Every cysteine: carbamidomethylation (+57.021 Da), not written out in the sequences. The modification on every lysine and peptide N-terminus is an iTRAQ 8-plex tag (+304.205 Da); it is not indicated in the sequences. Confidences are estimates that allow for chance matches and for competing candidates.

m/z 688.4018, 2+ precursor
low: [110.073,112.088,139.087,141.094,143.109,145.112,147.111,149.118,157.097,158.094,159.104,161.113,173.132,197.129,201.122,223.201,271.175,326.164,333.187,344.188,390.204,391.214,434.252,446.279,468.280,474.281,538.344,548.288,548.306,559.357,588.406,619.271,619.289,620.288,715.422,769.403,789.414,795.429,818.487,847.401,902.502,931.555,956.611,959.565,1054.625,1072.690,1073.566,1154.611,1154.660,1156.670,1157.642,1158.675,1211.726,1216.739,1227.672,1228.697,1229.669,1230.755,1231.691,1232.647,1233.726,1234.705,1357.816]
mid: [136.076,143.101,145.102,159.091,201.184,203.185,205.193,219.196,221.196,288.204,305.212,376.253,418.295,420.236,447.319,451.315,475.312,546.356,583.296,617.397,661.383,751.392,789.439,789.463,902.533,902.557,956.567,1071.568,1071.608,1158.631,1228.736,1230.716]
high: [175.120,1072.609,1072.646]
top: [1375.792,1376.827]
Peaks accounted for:
175.120  y1
288.204  y2
474.281  y3
715.422  y5
956.567  y7
420.236  b1
548.306  b2
661.383  b3
789.439  b4
902.533  b5
158.094  y1-NH3
271.175  y2-NH3
1071.568  b6-NH3
112.088  imm. R-NH3
159.091  imm. W
305.212  intact tag
Assignment: DQLQLWIR
Est. probability: 0.99
PTMs: only the fixed ones; Precursor mass error: -2.6 ppm; Share of listed intensity explained: 18%; Bonds covered: 7 of 7; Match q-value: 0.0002; Species: Felis catus; Measured neutral mass: 1374.789 Da

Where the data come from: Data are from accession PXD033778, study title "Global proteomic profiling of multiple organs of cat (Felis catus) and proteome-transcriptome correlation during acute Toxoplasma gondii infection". In terms of species, the sample is from Felis catus. Recorded for this sample: time: 7 days post-infection. enzyme=trypsin. The mass spectrometer used for acquisition was TripleTOF 5600.